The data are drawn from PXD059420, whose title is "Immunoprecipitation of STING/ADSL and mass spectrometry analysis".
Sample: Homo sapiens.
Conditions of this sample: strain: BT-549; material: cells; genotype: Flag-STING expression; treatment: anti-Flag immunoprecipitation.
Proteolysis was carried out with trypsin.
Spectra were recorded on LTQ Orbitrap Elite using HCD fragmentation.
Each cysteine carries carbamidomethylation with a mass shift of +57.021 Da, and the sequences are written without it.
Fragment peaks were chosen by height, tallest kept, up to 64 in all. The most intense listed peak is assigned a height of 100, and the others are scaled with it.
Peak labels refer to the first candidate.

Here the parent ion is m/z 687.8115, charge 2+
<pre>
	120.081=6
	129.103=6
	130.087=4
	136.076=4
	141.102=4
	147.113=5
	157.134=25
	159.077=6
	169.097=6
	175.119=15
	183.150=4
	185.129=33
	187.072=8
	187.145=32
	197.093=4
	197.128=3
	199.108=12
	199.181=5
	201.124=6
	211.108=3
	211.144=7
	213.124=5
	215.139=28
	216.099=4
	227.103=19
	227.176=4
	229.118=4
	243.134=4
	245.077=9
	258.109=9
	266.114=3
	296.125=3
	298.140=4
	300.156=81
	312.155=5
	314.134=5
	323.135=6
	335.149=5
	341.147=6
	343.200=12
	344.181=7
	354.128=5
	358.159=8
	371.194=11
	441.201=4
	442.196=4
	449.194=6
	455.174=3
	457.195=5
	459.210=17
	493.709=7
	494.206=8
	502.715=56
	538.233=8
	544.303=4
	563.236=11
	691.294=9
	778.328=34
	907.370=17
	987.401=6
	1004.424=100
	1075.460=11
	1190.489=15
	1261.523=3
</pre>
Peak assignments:
175.119,y1
335.149,y2
449.194,y3
563.236,y4
691.294,y5
778.328,y6
907.370,y7
1004.424,y8
502.715,y8^2+
1075.460,y9
538.233,y9^2+
1190.489,y10
1261.523,y11
185.129,b2
300.156,b3
371.194,b4
987.401,y8-NH3
493.709,y8-H2O^2+
494.206,y8-NH3^2+
157.134,a2
343.200,a4
141.102,internal AP-CO
159.077,internal AD-CO
169.097,internal AP
187.072,internal AD
199.108,internal PE-CO
216.099,internal SQ
227.103,internal PE
258.109,internal ADA
296.125,internal PES-H2O
298.140,internal APE
314.134,internal PES
442.196,internal PESQ
ID: LADAPESQNNCR
Est. probability: 99%
Mods: only the fixed ones
Elemental formula: C53H87N19O22S
Calculated monoisotopic mass: 1373.5994 Da
Matched intensity: 72%
Bond coverage: 11 of 11
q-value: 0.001
From protein: Stimulator of interferon genes protein (STING1, Q86WV6)
Protein positions: 299-310
Measured neutral mass: 1373.608 Da
Residues whose order the peaks leave open: none